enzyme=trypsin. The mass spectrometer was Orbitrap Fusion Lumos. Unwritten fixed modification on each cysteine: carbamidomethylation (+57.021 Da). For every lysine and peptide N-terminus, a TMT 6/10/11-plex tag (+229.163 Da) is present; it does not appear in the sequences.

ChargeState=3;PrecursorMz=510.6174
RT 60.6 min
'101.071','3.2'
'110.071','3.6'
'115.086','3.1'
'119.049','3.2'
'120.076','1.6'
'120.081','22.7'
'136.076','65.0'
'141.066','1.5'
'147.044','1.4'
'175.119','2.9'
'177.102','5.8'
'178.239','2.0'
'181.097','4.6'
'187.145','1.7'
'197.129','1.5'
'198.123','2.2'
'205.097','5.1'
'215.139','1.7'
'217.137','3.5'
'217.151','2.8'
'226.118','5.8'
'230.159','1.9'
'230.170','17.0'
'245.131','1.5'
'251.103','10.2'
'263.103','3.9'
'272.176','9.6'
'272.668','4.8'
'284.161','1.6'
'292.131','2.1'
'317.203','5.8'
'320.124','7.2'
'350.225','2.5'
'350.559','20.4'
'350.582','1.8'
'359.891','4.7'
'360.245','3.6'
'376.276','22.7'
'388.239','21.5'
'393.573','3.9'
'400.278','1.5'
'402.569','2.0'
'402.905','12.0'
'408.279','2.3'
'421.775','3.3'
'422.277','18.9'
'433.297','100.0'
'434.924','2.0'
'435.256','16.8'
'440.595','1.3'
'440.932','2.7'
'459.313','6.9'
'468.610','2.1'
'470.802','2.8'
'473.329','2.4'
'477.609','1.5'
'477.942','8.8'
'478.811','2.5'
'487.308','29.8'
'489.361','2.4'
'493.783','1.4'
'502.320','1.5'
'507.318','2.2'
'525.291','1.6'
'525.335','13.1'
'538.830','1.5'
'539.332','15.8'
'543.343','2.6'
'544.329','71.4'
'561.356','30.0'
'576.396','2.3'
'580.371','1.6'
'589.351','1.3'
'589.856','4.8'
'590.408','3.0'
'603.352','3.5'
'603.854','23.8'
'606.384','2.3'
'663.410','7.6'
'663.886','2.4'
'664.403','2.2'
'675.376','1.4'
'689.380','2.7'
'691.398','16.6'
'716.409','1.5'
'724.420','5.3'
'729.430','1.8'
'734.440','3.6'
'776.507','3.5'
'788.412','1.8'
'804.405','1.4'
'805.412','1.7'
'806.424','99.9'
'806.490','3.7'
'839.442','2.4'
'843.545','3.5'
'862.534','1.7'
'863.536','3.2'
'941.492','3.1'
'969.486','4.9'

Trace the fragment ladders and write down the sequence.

In neutral form, the 3+ precursor at m/z 510.6174 has a mass of 1528.830 Da.

y series, C-terminal residue first, counted from water plus a proton (19.018):
y1 376.276: +357.258 = K(+229.16)
y2 433.297: +57.021 = G
y3 561.356: +128.059 = Q
y4 724.420: +163.064 = Y
y5 839.442: +115.022 = D
MH+ exceeds the last y ion by 690.40, corresponding to an unassigned stretch

b-ion ladder, read starting at the N-terminus, from a single proton (1.007):
b1 317.203: +316.196 = S with the terminal +229.16
b2 388.239: +71.036 = A
b3 487.308: +99.069 = V
b4 544.329: +57.021 = G
b5 691.398: +147.069 = F
b6 806.424: +115.026 = D
b7 969.486: +163.062 = Y
MH+ - H2O - last b ion: 542.34 = an unassigned stretch

We match the spectrum to SAVGFDYQGK, calculated mass 1528.829 Da.

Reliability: very high, 99%
Assignments: 376.276 y1 | 433.297 y2 | 217.151 y2++ | 561.356 y3 | 724.420 y4 | 839.442 y5 | 317.203 b1 | 388.239 b2 | 487.308 b3 | 544.329 b4 | 691.398 b5 | 806.424 b6 | 969.486 b7 | 543.343 y3-H2O | 272.668 y3-NH3++ | 788.412 b6-H2O | 360.245 a2 | 459.313 a3 | 941.492 a7 | 177.102 int(GF-CO) | 205.097 int(GF) | 263.103 int(FD) | 292.131 int(YQ) | 320.124 int(GFD) | 101.071 Q immonium | 120.081 F immonium | 136.076 Y immonium | 230.170 whole tag